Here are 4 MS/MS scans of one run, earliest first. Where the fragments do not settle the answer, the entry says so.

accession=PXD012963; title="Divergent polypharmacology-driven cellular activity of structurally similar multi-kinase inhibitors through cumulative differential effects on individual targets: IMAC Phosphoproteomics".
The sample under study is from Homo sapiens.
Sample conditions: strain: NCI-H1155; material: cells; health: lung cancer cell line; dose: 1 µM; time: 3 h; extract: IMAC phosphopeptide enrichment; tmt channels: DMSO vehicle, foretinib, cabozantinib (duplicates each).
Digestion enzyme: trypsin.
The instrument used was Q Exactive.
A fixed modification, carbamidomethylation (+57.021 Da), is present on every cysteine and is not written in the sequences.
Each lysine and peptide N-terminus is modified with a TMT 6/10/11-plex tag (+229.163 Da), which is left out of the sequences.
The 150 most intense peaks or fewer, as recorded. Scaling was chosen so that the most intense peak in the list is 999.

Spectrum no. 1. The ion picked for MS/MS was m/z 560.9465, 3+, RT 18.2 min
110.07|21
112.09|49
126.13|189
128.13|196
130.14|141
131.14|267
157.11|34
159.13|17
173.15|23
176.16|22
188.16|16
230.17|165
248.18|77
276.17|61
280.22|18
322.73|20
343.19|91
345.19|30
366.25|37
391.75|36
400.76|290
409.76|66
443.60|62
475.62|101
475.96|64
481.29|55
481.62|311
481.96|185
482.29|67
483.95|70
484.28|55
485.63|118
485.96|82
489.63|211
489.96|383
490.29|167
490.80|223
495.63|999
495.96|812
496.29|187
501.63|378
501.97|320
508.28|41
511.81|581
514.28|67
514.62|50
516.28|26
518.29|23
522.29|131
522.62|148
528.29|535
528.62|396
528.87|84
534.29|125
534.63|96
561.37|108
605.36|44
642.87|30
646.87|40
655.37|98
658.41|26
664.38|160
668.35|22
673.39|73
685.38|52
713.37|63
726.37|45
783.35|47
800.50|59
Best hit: KGSS(ph)PSRS(ph)TR
Probability correct: 80%
Alternatives: KGSS(ph)PS(ph)RSTR, probability 10%
Localization is not certain.
Protein match: Serine/arginine repetitive matrix protein 1 (SRRM1, Q8IYB3) | Location: 662-671 | Taxon: Homo sapiens
What each peak is (top candidate): {"276.17": "y2", "783.35": "y6", "322.73": "b2²⁺", "366.25": "b3²⁺", "345.19": "y3-H3PO4", "685.38": "y6-H3PO4", "343.19": "y6-H3PO4²⁺", "800.50": "b4-H3PO4", "400.76": "b4-H3PO4²⁺", "528.29": "p-H3PO4³⁺", "112.09": "immonium R-NH3", "230.17": "whole tag", "126.13": "reporter ion", "128.13": "reporter ion", "130.14": "reporter ion", "131.14": "reporter ion", "528.62": "p-H3PO4³⁺ 13C"}

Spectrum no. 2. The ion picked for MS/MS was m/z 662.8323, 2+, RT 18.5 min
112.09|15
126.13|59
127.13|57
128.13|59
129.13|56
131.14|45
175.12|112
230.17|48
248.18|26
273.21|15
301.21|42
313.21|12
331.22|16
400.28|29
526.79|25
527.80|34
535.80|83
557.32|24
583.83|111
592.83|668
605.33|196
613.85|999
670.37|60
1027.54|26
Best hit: AVSGGS(ph)PERR
Probability correct: 85%
Alternatives: AVS(ph)GGSPERR, probability 15%
Localization is not certain.
Formula: C48[13C]4H91N17[15N]O20P | Theoretical neutral mass: 1323.6499 Da | Cleavages seen: 5 of 9 | Protein match: Coiled-coil domain-containing protein 120 (CCDC120, Q96HB5) | Location: 251-260 | Taxon: Homo sapiens
What each peak is (top candidate): {"175.12": "y1", "331.22": "y2", "557.32": "y4", "301.21": "b1", "400.28": "b2", "313.21": "y2-H2O", "670.37": "b6-H3PO4", "526.79": "b9-H3PO4²⁺", "273.21": "a1", "613.85": "p-H3PO4²⁺", "112.09": "immonium R-NH3", "230.17": "whole tag", "126.13": "reporter ion", "127.13": "reporter ion", "128.13": "reporter ion", "129.13": "reporter ion", "131.14": "reporter ion"}

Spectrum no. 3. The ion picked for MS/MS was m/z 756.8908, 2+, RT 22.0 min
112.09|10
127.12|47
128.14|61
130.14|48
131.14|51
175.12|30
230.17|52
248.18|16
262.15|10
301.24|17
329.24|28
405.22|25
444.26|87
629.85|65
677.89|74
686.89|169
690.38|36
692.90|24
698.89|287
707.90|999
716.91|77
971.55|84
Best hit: VLSNRGDS(ph)LSR
Probability correct: 50%
Alternatives: VLSNRGDSLS(ph)R, probability 35%
Localization is not certain.
Protein match: Cdc42-interacting protein 4 (TRIP10, Q15642) | Location: 475-485 | Taxon: Homo sapiens
What each peak is (top candidate): {"175.12": "y1", "262.15": "y2", "329.24": "b1", "971.55": "b7", "444.26": "y4-H3PO4", "301.24": "a1", "707.90": "p-H3PO4²⁺", "112.09": "immonium R-NH3", "230.17": "whole tag", "127.12": "reporter ion", "128.14": "reporter ion", "130.14": "reporter ion", "131.14": "reporter ion"}

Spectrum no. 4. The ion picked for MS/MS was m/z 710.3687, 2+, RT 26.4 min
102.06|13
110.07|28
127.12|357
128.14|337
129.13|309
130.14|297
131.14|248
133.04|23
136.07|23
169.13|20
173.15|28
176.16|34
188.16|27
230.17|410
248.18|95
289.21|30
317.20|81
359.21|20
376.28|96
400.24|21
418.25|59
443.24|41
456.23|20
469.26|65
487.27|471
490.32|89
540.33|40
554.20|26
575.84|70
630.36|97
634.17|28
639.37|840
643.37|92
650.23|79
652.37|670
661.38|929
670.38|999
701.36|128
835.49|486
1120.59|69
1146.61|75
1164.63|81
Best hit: STS(ph)PTFNK
Probability correct: 98%
Formula: C54[13C]8H101N12[15N]2O21P | Theoretical neutral mass: 1418.7212 Da | Cleavages seen: 5 of 7 | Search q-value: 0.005 | Protein match: Fanconi anemia group J protein (BRIP1, Q9BX63) | Location: 988-995 | Taxon: Homo sapiens
What each peak is: {"376.28": "y1", "490.32": "y2", "835.49": "y5", "317.20": "b1", "418.25": "b2", "400.24": "b2-H2O", "487.27": "b3-H3PO4", "289.21": "a1", "661.38": "p-H3PO4²⁺", "701.36": "p-H2O²⁺", "230.17": "whole tag", "127.12": "reporter ion", "128.14": "reporter ion", "129.13": "reporter ion", "130.14": "reporter ion", "131.14": "reporter ion"}